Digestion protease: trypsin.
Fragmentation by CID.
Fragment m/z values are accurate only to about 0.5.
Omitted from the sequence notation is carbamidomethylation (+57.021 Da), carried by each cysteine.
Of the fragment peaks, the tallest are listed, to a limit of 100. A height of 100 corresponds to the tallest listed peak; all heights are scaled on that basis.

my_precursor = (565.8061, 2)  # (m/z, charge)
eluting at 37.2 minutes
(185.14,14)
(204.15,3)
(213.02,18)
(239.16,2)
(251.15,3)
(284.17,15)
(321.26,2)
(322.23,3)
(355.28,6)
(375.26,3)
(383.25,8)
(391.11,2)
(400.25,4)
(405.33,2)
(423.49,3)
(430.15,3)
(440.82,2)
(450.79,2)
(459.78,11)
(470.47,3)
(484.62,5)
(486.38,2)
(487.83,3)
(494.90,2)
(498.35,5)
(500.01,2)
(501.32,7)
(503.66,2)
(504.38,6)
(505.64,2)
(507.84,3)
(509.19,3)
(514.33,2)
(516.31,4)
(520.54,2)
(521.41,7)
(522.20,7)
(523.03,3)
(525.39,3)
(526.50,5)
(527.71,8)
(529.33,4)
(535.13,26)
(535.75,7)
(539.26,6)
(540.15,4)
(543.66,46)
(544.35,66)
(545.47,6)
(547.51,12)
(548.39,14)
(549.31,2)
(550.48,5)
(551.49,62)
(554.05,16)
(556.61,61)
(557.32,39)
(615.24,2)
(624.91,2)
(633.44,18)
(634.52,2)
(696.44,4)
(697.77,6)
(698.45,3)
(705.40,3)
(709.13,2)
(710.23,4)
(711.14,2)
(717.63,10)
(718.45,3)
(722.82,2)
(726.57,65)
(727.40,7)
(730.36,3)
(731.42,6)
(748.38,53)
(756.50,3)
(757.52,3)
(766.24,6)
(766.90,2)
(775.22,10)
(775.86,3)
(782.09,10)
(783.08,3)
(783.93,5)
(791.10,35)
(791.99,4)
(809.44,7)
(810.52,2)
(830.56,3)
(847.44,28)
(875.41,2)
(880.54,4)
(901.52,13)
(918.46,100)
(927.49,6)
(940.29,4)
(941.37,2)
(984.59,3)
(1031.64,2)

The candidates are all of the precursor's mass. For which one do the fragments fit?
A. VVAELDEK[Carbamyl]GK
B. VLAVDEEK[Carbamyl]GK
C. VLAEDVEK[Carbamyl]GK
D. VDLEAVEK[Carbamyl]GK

B
Matching b and y ions: 8 for A, 17 for B, 14 for C and 8 for D.

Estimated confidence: 90%
Labelled peaks:
185.14 a2
204.15 y2
213.02 b2
284.17 b3
355.28 a4
375.26 y3
383.25 b4
459.78 y8^2+
498.35 b5
504.38 y4
556.61 prec-18^2+
615.24 y5-18
633.44 y5
634.52 y5 M+1
730.36 y6-18
748.38 y6
847.44 y7
901.52 y8-17
918.46 y8
927.49 b8
984.59 b9
1031.64 y9